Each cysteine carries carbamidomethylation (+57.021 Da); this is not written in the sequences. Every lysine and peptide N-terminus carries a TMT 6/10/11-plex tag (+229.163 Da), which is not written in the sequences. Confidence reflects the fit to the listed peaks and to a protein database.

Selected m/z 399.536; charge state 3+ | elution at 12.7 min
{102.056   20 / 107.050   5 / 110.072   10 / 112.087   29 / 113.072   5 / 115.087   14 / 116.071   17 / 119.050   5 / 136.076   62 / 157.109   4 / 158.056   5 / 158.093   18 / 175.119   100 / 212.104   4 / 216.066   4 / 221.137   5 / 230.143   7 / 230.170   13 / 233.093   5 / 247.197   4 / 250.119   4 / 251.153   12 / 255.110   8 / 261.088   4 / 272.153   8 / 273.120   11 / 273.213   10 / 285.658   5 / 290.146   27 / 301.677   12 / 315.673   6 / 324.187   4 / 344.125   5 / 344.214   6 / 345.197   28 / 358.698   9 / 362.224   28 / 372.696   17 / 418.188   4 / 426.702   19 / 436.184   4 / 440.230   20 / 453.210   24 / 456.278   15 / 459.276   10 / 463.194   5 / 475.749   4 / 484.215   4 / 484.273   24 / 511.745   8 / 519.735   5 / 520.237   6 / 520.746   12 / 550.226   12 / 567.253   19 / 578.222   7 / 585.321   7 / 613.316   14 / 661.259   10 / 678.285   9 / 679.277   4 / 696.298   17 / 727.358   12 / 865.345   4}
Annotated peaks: 102.056 (E immonium), 112.087 (R-NH3 immonium), 136.076 (Y immonium), 157.109 (y1-H2O), 158.093 (y1-NH3), 175.119 (y1), 230.170 (intact tag), 251.153 (b2^2+), 273.120 (y2-NH3), 290.146 (y2), 315.673 (b3^2+), 345.197 (b1), 372.696 (b4^2+), 418.188 (y6-NH3^2+), 426.702 (y6^2+), 436.184 (y3-NH3), 453.210 (y3), 484.273 (b2-NH3), 511.745 (b6^2+), 550.226 (y4-NH3), 567.253 (y4), 613.316 (b3-NH3), 678.285 (y5-H2O), 696.298 (y5), 727.358 (b4-NH3)
Best candidate: DRENYDR
Confidence: 99%
Alternatives: none found
Formula: C46[13C]4H78N15[15N]O18
Calculated monoisotopic mass: 1195.5785 Da
Matched intensity: 63%
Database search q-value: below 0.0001
Protein: Probable ATP-dependent RNA helicase DDX5 (Ddx5, Q61656)
Protein positions: 510-516
Protein's organism: Mus musculus
Order not fixed by the main ion series: none

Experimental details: The sample was taken from Mus musculus. Recorded for this sample: material: skeletal muscle. Enzymatic digestion was performed using trypsin. Instrument for these spectra: Q Exactive HF.